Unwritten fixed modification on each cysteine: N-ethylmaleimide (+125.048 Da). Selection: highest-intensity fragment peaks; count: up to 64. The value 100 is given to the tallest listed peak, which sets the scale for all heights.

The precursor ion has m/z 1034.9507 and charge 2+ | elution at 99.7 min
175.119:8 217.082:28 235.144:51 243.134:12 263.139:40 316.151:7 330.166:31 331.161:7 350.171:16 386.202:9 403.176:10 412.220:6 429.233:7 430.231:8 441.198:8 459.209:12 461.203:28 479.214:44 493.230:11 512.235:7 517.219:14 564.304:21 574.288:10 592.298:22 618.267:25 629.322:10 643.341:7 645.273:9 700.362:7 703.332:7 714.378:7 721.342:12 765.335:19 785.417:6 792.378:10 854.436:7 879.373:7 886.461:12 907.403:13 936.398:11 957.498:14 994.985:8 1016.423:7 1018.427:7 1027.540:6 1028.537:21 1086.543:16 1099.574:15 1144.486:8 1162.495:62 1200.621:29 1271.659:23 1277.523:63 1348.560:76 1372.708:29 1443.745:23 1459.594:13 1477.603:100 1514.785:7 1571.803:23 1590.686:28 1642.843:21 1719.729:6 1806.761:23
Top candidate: YVSEIEADEPGNFTNCR
Est. probability: 0.99
Modifications: only the fixed ones
Molecular formula: C88H129N23O33S
Matched intensity: 70%
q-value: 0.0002
Residues whose order the peaks leave open: Y1-V2, E9-P10
What each peak is: 1477.603: y12, 1348.560: y11, 1277.523: y10, 1162.495: y9, 235.144: a2, 479.214: b4, 263.139: b2, 330.166: internal SEI, 461.203: b4-H2O, 1590.686: y13, 217.082: internal SE, 618.267: y4, 1806.761: y15, 592.298: b5, 564.304: a5, 765.335: y5, 350.171: b3, 517.219: y3, 1459.594: y12-H2O, 907.403: b8, 459.209: internal SEIE, 721.342: b6, 243.134: internal EI, 936.398: y7, 574.288: b5-H2O, 403.176: y2, 792.378: b7, 1144.486: y9-H2O, 175.119: y1, 1016.423: y8-NH3, 429.233: internal VSEI, 703.332: b6-H2O, 316.151: internal VSE, 879.373: y6, 1719.729: y14

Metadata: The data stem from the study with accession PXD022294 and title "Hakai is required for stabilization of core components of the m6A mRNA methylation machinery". The sample derives from Drosophila melanogaster. Sample details: strain: S2R+; material: cells; silac mix: Hakai knockdown (heavy) vs lacZ control knockdown (light), forward. Digestion of the proteins employed trypsin. Acquisition details: instrument Q Exactive Plus, fragmentation HCD.